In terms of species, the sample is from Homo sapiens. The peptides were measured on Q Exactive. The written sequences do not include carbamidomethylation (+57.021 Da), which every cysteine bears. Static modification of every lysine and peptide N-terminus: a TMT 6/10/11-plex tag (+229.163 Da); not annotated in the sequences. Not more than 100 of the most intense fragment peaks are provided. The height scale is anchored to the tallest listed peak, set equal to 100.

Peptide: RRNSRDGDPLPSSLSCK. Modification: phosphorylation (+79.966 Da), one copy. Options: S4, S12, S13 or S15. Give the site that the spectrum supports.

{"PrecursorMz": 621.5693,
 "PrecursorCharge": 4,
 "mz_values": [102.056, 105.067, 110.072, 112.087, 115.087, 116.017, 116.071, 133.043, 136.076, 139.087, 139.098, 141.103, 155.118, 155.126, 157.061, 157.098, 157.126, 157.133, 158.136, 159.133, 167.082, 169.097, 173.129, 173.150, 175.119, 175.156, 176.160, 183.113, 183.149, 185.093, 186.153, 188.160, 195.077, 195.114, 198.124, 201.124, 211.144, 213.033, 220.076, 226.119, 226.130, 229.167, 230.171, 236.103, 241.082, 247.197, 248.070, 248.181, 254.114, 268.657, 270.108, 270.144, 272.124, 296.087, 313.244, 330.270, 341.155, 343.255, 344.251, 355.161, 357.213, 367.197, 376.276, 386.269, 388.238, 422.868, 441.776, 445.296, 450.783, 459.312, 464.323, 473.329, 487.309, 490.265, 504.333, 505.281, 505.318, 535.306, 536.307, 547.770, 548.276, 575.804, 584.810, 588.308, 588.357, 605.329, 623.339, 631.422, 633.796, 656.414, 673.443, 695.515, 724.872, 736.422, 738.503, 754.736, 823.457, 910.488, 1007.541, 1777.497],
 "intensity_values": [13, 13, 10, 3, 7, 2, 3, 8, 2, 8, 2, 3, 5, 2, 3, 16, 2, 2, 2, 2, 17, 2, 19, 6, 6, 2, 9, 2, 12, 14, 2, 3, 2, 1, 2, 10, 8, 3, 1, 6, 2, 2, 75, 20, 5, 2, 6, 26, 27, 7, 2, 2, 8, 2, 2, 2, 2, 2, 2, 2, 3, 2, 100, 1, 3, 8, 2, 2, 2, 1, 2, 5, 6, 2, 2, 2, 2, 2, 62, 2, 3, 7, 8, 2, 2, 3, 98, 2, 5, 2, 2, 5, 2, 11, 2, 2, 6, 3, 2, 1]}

A fit to b8+++ at 422.868, b8++ at 633.796 and y6+ at 910.488 is obtained with S4 and not with S12. Supporting ion data: b8+++ at 422.868, b8++ at 633.796 and y5+ at 823.457. Fit: S4, not S13. The signal assigned to b8+++ at 422.868, y3+ at 623.339 and y4+ at 736.422 is compatible with S4 and not with S15. The site of modification is S4; the peptide is RRNS(+79.97)RDGDPLPSSLSCK.

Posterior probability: 0.99
Fragment assignments: y1+ = 376.276; y2+ = 536.307; y2++ = 268.657; y3+ = 623.339; y4+ = 736.422; y5+ = 823.457; y6+ = 910.488; y7+ = 1007.541; b1+ = 386.269; b3+ = 656.414; b5++ = 490.265; b6++ = 547.770; b8++ = 633.796; b8+++ = 422.868; y3-H2O+ = 605.329; b8-H3PO4++ = 584.810; int PSS-H2O = 254.114; int GDP = 270.108; int PSS = 272.124; imm R-NH3 = 112.087; imm C(cam) = 133.043; tag ion = 230.171; b6++ M+1 = 548.276